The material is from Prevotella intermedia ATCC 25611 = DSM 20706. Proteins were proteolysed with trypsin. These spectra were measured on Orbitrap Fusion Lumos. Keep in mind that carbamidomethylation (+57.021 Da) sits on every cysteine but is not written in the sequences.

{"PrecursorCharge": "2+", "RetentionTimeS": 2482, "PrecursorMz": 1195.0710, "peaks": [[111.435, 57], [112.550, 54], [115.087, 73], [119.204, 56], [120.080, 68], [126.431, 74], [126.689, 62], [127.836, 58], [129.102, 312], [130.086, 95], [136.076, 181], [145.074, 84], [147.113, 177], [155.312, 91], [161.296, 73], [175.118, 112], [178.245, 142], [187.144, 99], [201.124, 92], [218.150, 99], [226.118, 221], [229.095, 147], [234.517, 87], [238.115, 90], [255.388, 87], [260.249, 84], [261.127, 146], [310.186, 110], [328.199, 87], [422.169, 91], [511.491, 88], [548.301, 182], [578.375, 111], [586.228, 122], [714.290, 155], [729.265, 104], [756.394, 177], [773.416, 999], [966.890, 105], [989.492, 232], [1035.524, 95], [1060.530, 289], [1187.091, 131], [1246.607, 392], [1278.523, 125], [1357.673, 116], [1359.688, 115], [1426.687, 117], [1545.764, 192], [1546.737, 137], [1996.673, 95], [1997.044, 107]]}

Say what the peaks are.
y1 +K: 147.113
y2 +A: 218.150
y5 +TTQ: 548.301
y7 +PQ: 773.416
y9 +SE: 989.492
y10 +A: 1060.530
y11 +W: 1246.607
y12 +I: 1359.688
y14 +DA: 1545.764
b2 +M(+15.99)L: 261.127
y1-H2O: 129.102
y1-NH3: 130.086
y2-NH3: 201.124
y3-H2O: 328.199
y7-NH3: 756.394
b5-NH3: 586.228
b6-NH3: 714.290
int(PQ): 226.118
int(NN): 229.095

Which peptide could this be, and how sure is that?
M(+15.99)LNNNQIDAIWASEPQTTQAK
Estimated confidence: 99%

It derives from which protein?
SsuA/THI5-like domain-containing protein (CTI16_10295, A0A2G8I1R2), residues 184 to 204; it is shared, with other genes numbering 5.